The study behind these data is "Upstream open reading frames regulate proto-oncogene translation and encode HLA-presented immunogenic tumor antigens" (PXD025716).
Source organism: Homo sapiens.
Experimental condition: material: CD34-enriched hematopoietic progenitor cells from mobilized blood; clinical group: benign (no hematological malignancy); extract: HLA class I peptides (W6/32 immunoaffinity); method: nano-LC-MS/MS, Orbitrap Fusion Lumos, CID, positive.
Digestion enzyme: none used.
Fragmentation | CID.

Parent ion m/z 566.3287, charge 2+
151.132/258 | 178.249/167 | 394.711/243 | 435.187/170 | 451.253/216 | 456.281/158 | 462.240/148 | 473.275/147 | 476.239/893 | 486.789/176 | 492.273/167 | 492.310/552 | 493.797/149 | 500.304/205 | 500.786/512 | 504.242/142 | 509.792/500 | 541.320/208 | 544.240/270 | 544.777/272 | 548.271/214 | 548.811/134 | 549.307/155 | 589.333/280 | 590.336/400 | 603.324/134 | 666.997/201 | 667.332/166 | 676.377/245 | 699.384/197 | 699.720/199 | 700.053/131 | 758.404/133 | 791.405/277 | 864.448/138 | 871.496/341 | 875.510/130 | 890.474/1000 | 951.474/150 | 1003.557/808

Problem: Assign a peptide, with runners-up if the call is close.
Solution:
  KLVDRTWTL	99%

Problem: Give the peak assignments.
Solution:
456.281 → b4
492.273 → b8-NH3++
500.786 → b8++
676.377 → y5
791.405 → y6
890.474 → y7
1003.557 → y8

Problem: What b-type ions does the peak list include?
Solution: b4 and b8.

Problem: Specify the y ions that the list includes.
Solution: y5, y6, y7 and y8.